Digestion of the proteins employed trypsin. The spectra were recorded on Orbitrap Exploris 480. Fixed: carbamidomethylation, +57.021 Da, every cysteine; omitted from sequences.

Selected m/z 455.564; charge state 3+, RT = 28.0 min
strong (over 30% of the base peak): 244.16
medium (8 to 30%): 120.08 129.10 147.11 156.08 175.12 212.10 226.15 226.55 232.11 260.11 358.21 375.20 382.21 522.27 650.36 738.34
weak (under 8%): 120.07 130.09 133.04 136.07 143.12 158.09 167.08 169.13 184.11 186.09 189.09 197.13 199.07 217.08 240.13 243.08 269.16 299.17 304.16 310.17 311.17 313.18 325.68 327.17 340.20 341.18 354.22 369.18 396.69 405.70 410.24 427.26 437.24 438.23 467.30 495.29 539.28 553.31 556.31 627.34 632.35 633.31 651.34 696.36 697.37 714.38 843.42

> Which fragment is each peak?
175.12 = y(1) +R | 304.16 = y(2) +E | 375.20 = y(3) +A | 522.27 = y(4) +F | 738.34 = y(6) +SE | 427.26 = b(4) | 556.31 = b(5) +E | 627.34 = b(6) +A | 843.42 = b(8) +SE | 158.09 = y(1)-NH3 | 410.24 = b(4)-NH3 | 539.28 = b(5)-NH3 | 696.36 = b(7)-H2O | 120.08 = Imm-F

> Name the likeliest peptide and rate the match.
{"KLANEASEFAER": "high, 99%"}

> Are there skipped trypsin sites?
1 missed, following K1.

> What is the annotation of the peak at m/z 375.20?
Ion y(3) is the peak at m/z 375.20: the last 3 residues (AER), charge 1+.

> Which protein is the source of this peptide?
Methyl-accepting chemotaxis protein (Ferpe_1479, H9UDF5), residues 544 to 555.